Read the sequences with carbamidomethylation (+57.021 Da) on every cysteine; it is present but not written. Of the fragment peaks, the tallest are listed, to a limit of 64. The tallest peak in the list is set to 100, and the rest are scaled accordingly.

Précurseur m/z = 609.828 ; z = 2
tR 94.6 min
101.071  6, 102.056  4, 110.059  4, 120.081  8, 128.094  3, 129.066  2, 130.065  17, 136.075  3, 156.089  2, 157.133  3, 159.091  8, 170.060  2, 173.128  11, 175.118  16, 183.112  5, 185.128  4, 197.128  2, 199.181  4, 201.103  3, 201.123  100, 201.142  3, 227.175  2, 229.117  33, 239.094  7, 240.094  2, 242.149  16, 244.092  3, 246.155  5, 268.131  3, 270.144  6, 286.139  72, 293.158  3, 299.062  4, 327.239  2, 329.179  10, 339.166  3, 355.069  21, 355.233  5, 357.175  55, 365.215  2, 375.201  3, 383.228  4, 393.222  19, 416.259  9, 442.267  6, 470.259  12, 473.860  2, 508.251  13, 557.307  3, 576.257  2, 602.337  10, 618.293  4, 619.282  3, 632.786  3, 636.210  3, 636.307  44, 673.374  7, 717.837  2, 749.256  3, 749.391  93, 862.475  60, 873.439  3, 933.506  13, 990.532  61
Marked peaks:
175.118 → y1
246.155 → y2
393.222 → y3
508.251 → y4
636.307 → y5
749.391 → y6
375.201 → y6^2+
862.475 → y7
933.506 → y8
990.532 → y9
229.117 → b2
286.139 → b3
357.175 → b4
470.259 → b5
618.293 → y5-H2O
619.282 → y5-NH3
268.131 → b3-H2O
339.166 → b4-H2O
201.123 → a2
329.179 → a4
442.267 → a5
129.066 → int. GA
157.133 → int. AI-CO
185.128 → int. AI
199.181 → int. IL-CO
227.175 → int. IL
242.149 → int. LQ
244.092 → int. QD
355.233 → int. ILQ
101.071 → imm Q
120.081 → imm F
Top hit: DLGAILQDFAR (almost certain)
PTMs: none
Chemical formula: C54H87N15O17
Bond coverage: 9 of 10
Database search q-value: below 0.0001

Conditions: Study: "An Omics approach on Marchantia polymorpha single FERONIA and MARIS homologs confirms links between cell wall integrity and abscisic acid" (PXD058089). Sampled organism(s): Marchantia polymorpha. Conditions of this sample: run type: fraction series; material: thallus with rhizoids; pooled conditions: Tak-1, Tak-2, Mpfer-1, Mpmri-1; extract: strong cation exchange fractionation; fraction: SCX fraction 8. Digestion enzyme: trypsin. Note that the data were acquired on Q Exactive Plus with HCD fragmentation.